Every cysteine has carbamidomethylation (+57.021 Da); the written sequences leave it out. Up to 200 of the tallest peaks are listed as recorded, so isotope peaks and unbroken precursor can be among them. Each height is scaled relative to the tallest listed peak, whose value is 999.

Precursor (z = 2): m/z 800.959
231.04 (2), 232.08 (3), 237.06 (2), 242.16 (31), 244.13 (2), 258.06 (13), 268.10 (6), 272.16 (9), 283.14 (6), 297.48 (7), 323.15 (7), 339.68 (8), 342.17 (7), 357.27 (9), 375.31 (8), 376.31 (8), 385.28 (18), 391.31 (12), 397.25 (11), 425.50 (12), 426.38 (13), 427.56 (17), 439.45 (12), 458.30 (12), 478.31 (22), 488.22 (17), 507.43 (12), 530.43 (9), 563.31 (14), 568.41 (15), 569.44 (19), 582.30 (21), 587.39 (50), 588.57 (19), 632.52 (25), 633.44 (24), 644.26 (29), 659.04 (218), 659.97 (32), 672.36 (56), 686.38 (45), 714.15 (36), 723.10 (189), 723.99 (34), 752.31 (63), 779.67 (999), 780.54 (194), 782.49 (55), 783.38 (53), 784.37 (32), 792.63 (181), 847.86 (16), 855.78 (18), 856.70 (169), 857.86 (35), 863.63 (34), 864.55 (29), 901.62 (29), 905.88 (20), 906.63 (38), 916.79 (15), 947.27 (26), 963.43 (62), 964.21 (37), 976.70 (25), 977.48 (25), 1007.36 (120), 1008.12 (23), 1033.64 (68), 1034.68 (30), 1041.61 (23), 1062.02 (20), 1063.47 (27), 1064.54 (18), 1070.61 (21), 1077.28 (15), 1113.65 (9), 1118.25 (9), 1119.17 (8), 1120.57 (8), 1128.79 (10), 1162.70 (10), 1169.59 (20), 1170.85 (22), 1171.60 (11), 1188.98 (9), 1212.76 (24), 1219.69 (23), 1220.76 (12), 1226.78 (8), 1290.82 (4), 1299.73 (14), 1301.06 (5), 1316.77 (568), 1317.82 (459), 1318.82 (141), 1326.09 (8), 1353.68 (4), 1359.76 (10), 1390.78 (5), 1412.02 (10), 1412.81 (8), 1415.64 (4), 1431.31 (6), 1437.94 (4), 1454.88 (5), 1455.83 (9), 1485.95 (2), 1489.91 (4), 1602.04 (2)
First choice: (carb)-LKPWGLFEVLVEK
Probability correct: 0.85
Runners-up: something unlisted (confidence 0.15)
Monoisotopic mass: 1599.9025 Da
Explained intensity: 33%
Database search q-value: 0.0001
Protein: SRSF protein kinase 1 (SRPK1, Q96SB4)
Organism: Homo sapiens
Order not shown by the fragments: F7-E8, V9-K13
Annotated peaks: y5 at 587.39, y7 at 863.63, y8 at 976.70, y9 at 1033.64, y10 at 1219.69, y11 at 1316.77, y11^2+ at 659.04, y12^2+ at 723.10, y5 isotope at 588.57, y9 isotope at 1034.68, y10 isotope at 1220.76, y11 isotope at 1317.82

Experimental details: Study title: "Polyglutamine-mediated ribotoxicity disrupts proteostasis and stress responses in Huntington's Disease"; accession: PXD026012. Species in the dataset: Homo sapiens and Mus musculus. Experimental condition: method: CID, ion trap MS/MS peak list (MaxQuant). The proteins were cleaved with trypsin. The fragment scans are low resolution (about ±0.5 m/z).